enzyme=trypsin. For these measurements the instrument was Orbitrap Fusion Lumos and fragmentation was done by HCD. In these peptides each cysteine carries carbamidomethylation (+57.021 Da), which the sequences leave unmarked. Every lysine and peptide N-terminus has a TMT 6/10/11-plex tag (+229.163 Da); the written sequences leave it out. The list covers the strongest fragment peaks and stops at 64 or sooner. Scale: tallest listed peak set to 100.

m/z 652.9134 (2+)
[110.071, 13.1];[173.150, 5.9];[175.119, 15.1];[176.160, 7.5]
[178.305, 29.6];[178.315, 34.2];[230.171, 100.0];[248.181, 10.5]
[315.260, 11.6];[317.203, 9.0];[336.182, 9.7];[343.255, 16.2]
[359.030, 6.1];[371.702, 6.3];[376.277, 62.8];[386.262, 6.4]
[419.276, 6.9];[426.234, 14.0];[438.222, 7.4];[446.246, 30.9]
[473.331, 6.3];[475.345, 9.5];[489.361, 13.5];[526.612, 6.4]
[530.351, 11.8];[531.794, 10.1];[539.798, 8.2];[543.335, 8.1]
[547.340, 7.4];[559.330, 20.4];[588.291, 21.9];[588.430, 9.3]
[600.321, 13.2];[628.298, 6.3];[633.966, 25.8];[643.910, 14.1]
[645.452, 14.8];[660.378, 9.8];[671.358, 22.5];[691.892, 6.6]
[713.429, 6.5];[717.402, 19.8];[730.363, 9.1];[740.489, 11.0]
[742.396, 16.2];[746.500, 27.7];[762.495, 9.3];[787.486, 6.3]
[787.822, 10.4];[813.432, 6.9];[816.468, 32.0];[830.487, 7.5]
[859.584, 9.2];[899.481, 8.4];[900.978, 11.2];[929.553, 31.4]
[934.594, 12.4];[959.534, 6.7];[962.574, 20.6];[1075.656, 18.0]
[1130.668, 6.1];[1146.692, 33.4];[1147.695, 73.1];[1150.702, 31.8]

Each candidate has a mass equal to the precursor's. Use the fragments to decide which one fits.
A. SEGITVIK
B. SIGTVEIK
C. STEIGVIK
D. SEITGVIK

Candidate D. Matches among the b and y ions: 9 for A, 5 for B, 9 for C and 13 for D.

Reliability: 99%
Labelled peaks:
cleaved tag: 230.171
b1: 317.203
y1: 376.277
b2: 446.246
y2: 489.361
b3: 559.330
y3: 588.430
precursor-H2O^2+: 643.910
y4: 645.452
b4: 660.378
b5: 717.402
y5: 746.500
b6: 816.468
y6: 859.584
b7: 929.553